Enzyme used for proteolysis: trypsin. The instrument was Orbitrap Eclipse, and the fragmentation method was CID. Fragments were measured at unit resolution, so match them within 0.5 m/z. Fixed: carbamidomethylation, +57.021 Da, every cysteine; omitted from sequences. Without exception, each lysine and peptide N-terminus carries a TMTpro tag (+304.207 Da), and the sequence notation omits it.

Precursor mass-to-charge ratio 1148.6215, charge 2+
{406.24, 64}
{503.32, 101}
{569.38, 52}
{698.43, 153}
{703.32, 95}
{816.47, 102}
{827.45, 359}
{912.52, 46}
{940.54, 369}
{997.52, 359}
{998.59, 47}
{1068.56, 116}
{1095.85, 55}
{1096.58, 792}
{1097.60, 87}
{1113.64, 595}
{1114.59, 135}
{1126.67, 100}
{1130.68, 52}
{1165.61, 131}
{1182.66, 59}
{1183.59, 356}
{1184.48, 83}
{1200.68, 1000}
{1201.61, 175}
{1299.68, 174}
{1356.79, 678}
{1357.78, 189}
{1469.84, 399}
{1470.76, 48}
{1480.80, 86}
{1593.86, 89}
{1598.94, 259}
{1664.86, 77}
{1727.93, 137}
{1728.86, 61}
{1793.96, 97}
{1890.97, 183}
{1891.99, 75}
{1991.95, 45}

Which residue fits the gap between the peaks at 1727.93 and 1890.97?
The spacing comes out at 163.04. That corresponds to tyrosine (Y), residue mass 163.06.

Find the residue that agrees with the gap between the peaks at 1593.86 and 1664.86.
Subtraction gives 71.00, which matches the residue mass of alanine (A) (71.04).

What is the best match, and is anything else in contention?
- TYEELGVSPSLLAEAGTVR | 99%

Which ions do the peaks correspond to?
406.24 = b1, 503.32 = y5, 569.38 = b2, 698.43 = b3, 703.32 = y7, 816.47 = y8, 827.45 = b4, 940.54 = b5, 997.52 = b6, 1068.56 = a7, 1096.58 = b7, 1097.60 = b7+i, 1113.64 = y11, 1114.59 = y11+i, 1165.61 = b8-18, 1182.66 = y12-18, 1183.59 = b8, 1184.48 = b8+i, 1200.68 = y12, 1201.61 = y12+i, 1299.68 = y13, 1356.79 = y14, 1357.78 = y14+i, 1469.84 = y15, 1470.76 = y15+i, 1480.80 = b11, 1593.86 = b12, 1598.94 = y16, 1664.86 = b13, 1727.93 = y17, 1728.86 = y17+i, 1793.96 = b14, 1890.97 = y18, 1891.99 = y18+i

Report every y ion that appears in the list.
y5, y7, y8, y11, y12, y13, y14, y15, y16, y17 and y18.

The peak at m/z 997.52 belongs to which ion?
That peak, m/z 997.52, is b6: the first 6 residues (TYEELG), charge 1+.